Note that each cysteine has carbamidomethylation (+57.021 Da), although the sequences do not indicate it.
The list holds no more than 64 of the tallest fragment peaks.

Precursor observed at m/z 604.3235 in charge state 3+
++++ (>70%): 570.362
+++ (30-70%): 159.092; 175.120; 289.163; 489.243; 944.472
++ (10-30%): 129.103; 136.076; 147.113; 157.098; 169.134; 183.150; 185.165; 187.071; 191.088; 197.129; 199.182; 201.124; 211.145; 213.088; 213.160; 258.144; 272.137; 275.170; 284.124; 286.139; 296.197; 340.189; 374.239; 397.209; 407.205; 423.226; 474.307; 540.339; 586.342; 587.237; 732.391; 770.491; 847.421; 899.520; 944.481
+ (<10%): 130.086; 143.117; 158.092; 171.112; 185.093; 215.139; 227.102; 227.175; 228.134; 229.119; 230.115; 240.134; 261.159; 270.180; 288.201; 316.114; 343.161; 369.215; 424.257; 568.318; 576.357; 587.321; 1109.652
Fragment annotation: y1 +K (147.113); y2 +Q (275.170); y3 +V (374.239); y5 +PV (570.362); y7 +TV (770.491); y8 +E (899.520); y10 +PL (1109.652); b3 +GDL (286.139); b4 +G (343.161); y1-H2O (129.103); y1-NH3 (130.086); a3 (258.144); int LGV (270.180); int VPV (296.197); int PLE (340.189); int PVVQ (424.257)
Call: GDLGVEMPLETVPVVQK
Est. probability: 99%
Also possible: none found
Calculated mass: 1809.9546 Da; Matched intensity: 27%; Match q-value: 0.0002; From protein: Pyruvate kinase (pyk2, A0ABY3Z8J8); Location: 243-259

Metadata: Sample: Streptomyces rimosus subsp. rimosus. The sample: material: cells. Proteins were digested with trypsin. Data were collected on Q Exactive HF. Note that fragments of known charge are reported as if singly charged.